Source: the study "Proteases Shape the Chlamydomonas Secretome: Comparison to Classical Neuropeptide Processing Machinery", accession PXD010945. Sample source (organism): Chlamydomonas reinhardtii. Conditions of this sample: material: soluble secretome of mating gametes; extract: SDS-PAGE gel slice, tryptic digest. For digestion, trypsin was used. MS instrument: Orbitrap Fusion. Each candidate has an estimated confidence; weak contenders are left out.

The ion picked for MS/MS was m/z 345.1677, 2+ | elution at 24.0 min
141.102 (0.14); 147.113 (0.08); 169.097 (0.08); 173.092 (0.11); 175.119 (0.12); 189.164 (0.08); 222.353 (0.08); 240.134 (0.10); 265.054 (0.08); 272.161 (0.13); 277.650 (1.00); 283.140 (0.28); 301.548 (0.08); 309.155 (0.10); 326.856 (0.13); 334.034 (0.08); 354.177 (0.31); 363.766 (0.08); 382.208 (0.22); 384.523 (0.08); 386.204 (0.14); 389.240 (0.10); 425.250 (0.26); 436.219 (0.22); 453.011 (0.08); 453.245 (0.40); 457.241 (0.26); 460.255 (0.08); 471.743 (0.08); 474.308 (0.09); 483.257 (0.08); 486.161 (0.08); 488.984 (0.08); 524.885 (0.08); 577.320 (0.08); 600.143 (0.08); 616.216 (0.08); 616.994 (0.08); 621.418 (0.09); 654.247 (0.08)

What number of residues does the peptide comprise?
Peptide length = 7 residues.

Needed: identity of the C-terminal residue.
Alanine (A)

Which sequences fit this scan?
* APANVM[Oxidation]A (0.98)

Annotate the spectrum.
141.102 is a2; 169.097 is b2; 173.092 is y2-CH4SO; 240.134 is b3; 272.161 is y3-CH4SO; 283.140 is internal PAN; 354.177 is b4; 382.208 is internal PANV; 386.204 is y4-CH4SO; 425.250 is a5; 436.219 is b5-NH3; 453.245 is b5; 457.241 is y5-CH4SO

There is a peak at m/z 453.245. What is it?
The identity of the m/z 453.245 peak is b5: the first 5 residues (APANV), charge 1+.

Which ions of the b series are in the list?
b2, b3, b4 and b5.